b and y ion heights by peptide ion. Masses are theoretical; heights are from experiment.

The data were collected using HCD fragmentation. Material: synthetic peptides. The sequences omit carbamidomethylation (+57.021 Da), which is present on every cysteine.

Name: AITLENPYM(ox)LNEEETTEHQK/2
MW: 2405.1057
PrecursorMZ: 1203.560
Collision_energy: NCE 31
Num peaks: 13
185.128 25 b2
286.176 94 b3
412.230 67 y3
528.303 20 b5
642.321 54 y5
872.411 32 y7
882.891 100 y14^2
1001.453 21 y8
1244.539 30 y10
1357.623 32 y11
1504.658 24 y12
1764.775 22 y14
1764.800 22 b15

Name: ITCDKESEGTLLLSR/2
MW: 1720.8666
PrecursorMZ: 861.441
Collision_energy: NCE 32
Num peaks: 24
175.119 16 y1
215.139 14 b2
262.151 25 y2
375.235 21 y3
488.319 14 y4
490.197 17 b4
601.403 11 y5
616.846 20 y11^2
618.292 7 b5
674.359 10 y12^2
702.451 4 y6
747.334 21 b6
754.375 68 y13^2
759.472 52 y7
804.898 82 y14^2
834.366 8 b7
888.515 27 y8
975.547 100 y9
1020.430 5 b9
1104.589 82 y10
1232.684 21 y11
1234.562 4 b11
1347.711 28 y12
1507.742 17 y13

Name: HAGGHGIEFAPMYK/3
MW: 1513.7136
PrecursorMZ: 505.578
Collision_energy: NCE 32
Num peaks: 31
147.113 28 y1
209.103 16 b2
230.606 63 b5^2
259.117 100 b6^2
266.125 2 b3
269.638 3 y4^2
310.176 43 y2
315.659 27 b7^2
323.146 14 b4
380.180 72 b8^2
441.217 7 y3
453.714 54 b9^2
460.205 12 b5
489.233 87 b10^2
517.227 43 b6
537.759 19 b11^2
538.269 90 y4
596.795 4 y10^2
603.280 3 b12^2
609.307 22 y5
630.311 8 b7
653.816 5 y12^2
689.335 10 y13^2
756.375 27 y6
759.353 9 b8
885.417 37 y7
906.422 5 b9
977.459 22 b10
998.502 7 y8
1055.523 10 y9
1205.552 3 b12

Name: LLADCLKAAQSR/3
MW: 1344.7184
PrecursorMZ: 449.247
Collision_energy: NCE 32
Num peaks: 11
175.119 19 y1
227.175 16 b2
262.151 8 y2
461.247 12 y4
467.250 29 y8^2
524.764 22 y9^2
532.284 44 y5
560.282 100 y10^2
616.824 34 y11^2
660.379 42 y6
773.463 12 y7

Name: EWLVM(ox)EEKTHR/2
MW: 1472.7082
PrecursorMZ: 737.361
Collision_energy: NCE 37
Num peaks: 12
175.119 93 y1
312.178 20 y2
316.129 100 b2
413.226 31 y3
429.213 18 b3
523.258 12 y8^2
541.320 49 y4
670.363 38 y5
799.406 45 y6
946.441 35 y7
1045.510 27 y8
1158.594 15 y9